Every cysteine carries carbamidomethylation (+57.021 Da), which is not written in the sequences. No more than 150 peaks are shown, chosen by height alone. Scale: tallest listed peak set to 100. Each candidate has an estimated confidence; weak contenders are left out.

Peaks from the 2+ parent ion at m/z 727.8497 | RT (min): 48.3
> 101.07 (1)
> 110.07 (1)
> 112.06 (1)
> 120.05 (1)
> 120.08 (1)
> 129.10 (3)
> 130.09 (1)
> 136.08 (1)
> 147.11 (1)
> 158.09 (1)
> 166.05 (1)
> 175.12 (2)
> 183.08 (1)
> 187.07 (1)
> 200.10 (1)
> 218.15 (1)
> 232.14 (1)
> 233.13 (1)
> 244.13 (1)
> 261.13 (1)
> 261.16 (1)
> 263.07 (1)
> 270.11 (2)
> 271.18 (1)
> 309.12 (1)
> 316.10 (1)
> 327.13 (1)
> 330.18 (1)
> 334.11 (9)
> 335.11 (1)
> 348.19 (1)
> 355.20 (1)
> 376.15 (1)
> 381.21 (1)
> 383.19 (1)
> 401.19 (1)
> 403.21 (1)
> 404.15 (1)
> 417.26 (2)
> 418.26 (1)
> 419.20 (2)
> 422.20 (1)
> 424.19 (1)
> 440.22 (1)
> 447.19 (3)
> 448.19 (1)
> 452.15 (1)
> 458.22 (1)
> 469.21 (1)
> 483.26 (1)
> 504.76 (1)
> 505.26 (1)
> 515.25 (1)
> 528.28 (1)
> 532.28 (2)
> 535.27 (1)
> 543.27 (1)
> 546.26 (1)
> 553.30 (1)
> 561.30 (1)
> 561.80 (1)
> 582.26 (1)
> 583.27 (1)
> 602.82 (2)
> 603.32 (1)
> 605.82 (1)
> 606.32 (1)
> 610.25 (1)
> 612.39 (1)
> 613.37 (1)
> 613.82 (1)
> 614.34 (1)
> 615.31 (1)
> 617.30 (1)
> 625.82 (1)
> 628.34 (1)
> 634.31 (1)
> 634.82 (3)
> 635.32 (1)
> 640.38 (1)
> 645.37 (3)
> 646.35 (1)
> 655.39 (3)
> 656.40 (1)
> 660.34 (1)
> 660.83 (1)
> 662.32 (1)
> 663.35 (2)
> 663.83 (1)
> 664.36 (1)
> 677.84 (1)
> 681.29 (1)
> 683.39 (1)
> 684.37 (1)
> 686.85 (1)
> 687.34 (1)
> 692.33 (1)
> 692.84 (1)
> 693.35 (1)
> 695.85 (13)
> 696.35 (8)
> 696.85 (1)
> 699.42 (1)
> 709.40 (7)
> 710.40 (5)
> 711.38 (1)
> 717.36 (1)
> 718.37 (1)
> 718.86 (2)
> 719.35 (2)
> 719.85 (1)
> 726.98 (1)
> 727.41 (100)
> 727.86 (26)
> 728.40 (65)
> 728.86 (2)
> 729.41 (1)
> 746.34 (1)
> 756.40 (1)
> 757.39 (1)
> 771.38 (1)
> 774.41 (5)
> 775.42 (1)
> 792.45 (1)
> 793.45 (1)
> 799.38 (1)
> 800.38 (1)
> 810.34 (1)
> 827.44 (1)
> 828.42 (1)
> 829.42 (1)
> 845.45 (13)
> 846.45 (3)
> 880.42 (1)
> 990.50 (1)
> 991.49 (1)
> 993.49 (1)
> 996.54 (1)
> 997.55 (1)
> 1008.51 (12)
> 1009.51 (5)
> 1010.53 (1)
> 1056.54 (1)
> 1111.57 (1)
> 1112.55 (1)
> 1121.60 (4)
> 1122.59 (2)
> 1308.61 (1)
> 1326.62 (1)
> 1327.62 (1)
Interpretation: ADM(ox)LYAEIDRNK
Assignment confidence: secure
Could also be: none
PTMs: oxidation on M3; Theoretical neutral mass: 1453.6871 Da; Mass error: -1.6 ppm; Explained intensity: 31%; Cleavages seen: 11 of 11; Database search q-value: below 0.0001; Observed mass: 1453.685 Da; Residues the ladder does not order: none
What each peak is:
| m/z | ion |
|---|---|
| 695.85 | precursor-CH4SO²⁺ |
| 845.45 | y7 |
| 1008.51 | y8 |
| 334.11 | b3 |
| 696.35 | precursor-CH4SO²⁺ iso1 |
| 774.41 | y6 |
| 1121.60 | y9 |
| 846.45 | y7 iso1 |
| 129.10 | y1-H2O |
| 645.37 | y5 |
| 447.19 | b4 |
| 634.82 | y10²⁺ |
| 417.26 | y3 |
| 532.28 | y4 |
| 602.82 | y10-CH4SO²⁺ |
| 1122.59 | y9 iso1 |
| 419.20 | a4 |
| 270.11 | b3-CH4SO |
| 775.42 | y6 iso1 |
| 147.11 | y1 |
| 991.49 | y8-NH3 |
| 635.32 | y10²⁺ iso1 |
| 582.26 | a5 |
| 828.42 | y7-NH3 |
| 263.07 | internal DM(ox) |
| 136.08 | imm. Y |
| 546.26 | b5-CH4SO |
| 692.33 | y11²⁺ |
| 610.25 | b5 |
| 233.13 | internal M(ox)L-CO |
| 696.85 | precursor-CH4SO²⁺ iso2 |
| 130.09 | y1-NH3 |
| 990.50 | y8-H2O |
| 335.11 | b3 iso1 |
| 660.34 | y11-CH4SO²⁺ |
| 561.30 | y9²⁺ |
| 504.76 | y8²⁺ |
| 681.29 | b6 |
| 756.40 | y6-H2O |
| 827.44 | y7-H2O |
| 383.19 | b4-CH4SO |
| 448.19 | b4 iso1 |
| 261.16 | y2 |
| 187.07 | b2 |
| 424.19 | internal M(ox)LY |
| 261.13 | internal M(ox)L |
| 617.30 | b6-CH4SO |
| 348.19 | internal LYA |
| 244.13 | y2-NH3 |
| 561.80 | y9²⁺ iso1 |
| 829.42 | y7-NH3 iso1 |
| 628.34 | y5-NH3 |
| 505.26 | y8²⁺ iso1 |
| 418.26 | y3 iso1 |
| 316.10 | b3-H2O |
| 746.34 | b7-CH4SO |
| 625.82 | y10-H2O²⁺ |
| 583.27 | a5 iso1 |
| 515.25 | y4-NH3 |
Further peaks fit a co-eluting peptide: KDVDGFHPINVGR (2+), giving y1 175.12, y2 232.14, b4 458.22, y6 655.39, y7 792.45, b7 799.38, y9 996.54, b9 1009.51, y10 1111.57

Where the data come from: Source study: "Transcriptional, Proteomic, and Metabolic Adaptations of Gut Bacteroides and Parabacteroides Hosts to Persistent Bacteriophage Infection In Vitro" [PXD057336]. The study asks how gut Bacteroides and Parabacteroides hosts adapt to persistent phage infection (crAss-like and other phages), allowing phage and host to coexist. Four phage-host pairs were serially co-cultured with phage, or without phage as controls, for 5 days in FAB medium, with 4 biological replicates each. Cell pellets and culture supernatants were collected at mid-log phase on day 5 for proteomics. Proteolysis: trypsin. The measurements used Orbitrap Exploris 480 as the mass spectrometer and HCD for fragmentation.